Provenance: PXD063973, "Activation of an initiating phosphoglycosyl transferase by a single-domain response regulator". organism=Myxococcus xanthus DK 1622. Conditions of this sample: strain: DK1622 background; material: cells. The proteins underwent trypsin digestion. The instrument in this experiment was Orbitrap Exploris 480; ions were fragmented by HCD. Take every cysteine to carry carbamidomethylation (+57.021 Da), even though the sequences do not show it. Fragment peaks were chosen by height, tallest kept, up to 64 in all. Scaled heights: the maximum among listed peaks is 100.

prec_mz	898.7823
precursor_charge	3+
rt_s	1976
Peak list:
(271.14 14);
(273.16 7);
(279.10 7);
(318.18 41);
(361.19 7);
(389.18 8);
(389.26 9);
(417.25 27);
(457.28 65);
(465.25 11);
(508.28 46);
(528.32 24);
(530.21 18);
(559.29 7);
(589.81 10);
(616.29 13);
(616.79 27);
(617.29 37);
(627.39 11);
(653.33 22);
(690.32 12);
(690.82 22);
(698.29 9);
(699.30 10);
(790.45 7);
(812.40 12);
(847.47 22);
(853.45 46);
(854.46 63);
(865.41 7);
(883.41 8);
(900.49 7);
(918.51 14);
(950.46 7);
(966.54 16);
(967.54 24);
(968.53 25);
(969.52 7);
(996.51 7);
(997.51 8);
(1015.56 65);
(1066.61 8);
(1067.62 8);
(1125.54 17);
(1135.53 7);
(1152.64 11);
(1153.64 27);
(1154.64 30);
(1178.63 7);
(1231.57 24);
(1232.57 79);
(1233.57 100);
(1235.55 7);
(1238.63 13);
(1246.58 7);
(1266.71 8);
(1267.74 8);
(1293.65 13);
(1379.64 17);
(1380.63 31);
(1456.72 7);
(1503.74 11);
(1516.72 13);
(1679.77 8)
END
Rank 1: AQAPEGVTELELYDYPAGYVAPGVGK (99%)
Elemental formula: C123H184N28O40
Share of listed intensity explained: 33%
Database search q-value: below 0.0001
Neutral mass: 2693.325 Da
Order taken from the database: A1-A3, P4-V7, T8-E9, P22-K26
What each peak is:
y11+: 1015.56
y5+: 457.28
y11++: 508.28
y6+: 528.32
y9+: 847.47
b7+: 653.33
b11+: 1125.54
y10+: 918.51
b3+: 271.14
b12+: 1238.63
b14+: 1516.72
y13+: 1293.65
y7+: 627.39
y12++: 589.81
internal YPAG: 389.18
b9+: 883.41
b10+ M+1: 997.51
b15+: 1679.77
b10+: 996.51
b9-H2O+: 865.41
internal PAGYVA: 559.29
y12+: 1178.63
y8+: 790.45
y14+: 1456.72
Probable co-eluting peptide: DIDDAISVLPAGPDGALR (2+), giving b5+ 530.21, y9+ 853.45, y10+ 966.54, y12+ 1152.64